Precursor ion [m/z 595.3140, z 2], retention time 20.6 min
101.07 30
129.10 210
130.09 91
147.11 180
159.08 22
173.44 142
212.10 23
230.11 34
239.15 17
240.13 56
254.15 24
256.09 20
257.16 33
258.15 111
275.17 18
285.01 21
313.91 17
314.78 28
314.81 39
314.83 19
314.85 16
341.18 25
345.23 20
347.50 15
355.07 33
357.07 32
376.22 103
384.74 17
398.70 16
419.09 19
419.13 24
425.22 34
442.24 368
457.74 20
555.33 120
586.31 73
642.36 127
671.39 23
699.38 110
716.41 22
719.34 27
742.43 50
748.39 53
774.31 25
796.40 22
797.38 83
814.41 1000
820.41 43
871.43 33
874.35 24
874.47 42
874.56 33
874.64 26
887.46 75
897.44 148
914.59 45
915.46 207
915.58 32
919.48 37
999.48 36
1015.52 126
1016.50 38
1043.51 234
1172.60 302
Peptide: RVADISGDTQK - almost certain, 99%
Modifications: none; Calculated mass: 1188.6099 Da; Mass error: +3.0 ppm; Protein match: Staphylococcal nuclease domain-containing protein 1 (SND1, Q7KZF4); Location: 503-513; Organism: Homo sapiens; Neutral mass: 1188.613 Da
Fragment annotation:
101.07 30 immonium Q
129.10 210 y_1-H2O
130.09 91 y_1-NH3
147.11 180 y_1
159.08 22 n/a
173.44 142 n/a
212.10 23 int(TQ-H2O)
230.11 34 int(TQ)
239.15 17 b_2-NH3
240.13 56 n/a
254.15 24 n/a
256.09 20 n/a
257.16 33 y_2-H2O
258.15 111 y_2-NH3
275.17 18 y_2
285.01 21 n/a
313.91 17 n/a
314.78 28 n/a
314.81 39 n/a
314.83 19 n/a
314.85 16 n/a
341.18 25 b_7-H2O++
345.23 20 n/a
347.50 15 n/a
355.07 33 n/a
357.07 32 n/a
376.22 103 y_3
384.74 17 n/a
398.70 16 b_8-H2O++
419.09 19 n/a
419.13 24 n/a
425.22 34 b_4-NH3
442.24 368 b_4
457.74 20 n/a
555.33 120 b_5
586.31 73 precursor-H2O++
642.36 127 b_6
671.39 23 a_7
699.38 110 b_7
716.41 22 n/a
719.34 27 n/a
742.43 50 n/a
748.39 53 y_7
774.31 25 n/a
796.40 22 b_8-H2O
797.38 83 b_8-NH3
814.41 1000 b_8
820.41 43 n/a
871.43 33 n/a
874.35 24 n/a
874.47 42 n/a
874.56 33 n/a
874.64 26 n/a
887.46 75 a_9
897.44 148 b_9-H2O
914.59 45 n/a
915.46 207 b_9
915.58 32 n/a
919.48 37 n/a
999.48 36 n/a
1015.52 126 y_10-H2O
1016.50 38 n/a
1043.51 234 b_10
1172.60 302 n/a

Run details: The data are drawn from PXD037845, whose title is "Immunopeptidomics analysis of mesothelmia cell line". Source organism: Homo sapiens. The peptides under study were measured in the absence of a protease digestion step. Spectra from Orbitrap Fusion.